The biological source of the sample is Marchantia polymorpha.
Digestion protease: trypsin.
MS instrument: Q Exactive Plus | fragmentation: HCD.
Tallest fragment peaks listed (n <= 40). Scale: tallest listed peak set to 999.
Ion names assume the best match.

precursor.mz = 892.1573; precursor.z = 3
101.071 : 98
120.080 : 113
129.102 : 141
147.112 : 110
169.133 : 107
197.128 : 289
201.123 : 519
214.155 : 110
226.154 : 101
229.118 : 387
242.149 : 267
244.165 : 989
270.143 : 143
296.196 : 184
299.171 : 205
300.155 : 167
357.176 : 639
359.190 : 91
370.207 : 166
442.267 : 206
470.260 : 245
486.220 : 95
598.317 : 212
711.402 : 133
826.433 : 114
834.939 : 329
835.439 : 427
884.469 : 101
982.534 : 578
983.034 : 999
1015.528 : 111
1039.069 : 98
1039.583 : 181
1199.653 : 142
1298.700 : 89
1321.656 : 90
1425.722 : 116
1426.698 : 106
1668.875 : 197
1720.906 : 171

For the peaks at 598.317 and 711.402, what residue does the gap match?
The separation is 113.085, consistent with leucine or isoleucine (L/I) at residue mass 113.084.

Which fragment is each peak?
y1 +K 147.11; y2 +P 244.17; y3 +D 359.19; y14 1668.88; y14(2+) 834.94; y15(2+) +V 884.47; y17(2+) +PV 982.53; y18(2+) +I 1039.07; b2 +DI 229.12; b3 +A 300.16; b4 +G 357.18; b5 +L 470.26; b6 +Q 598.32; b7 +I 711.40; y1-18 129.10; y2-18 226.15; a2 201.12; a5 442.27; internal PV-28 169.13; internal PV 197.13; internal LQ-28 214.16; internal LQ 242.15; internal PVV 296.20; internal GLQ 299.17; internal AGLQ 370.21; imm(Q) 101.07; y14(2+) M+1 835.44; y17(2+) M+1 983.03

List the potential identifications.
DIAGLQIPVVPLHTTIAYWQVDPK, very high, 99%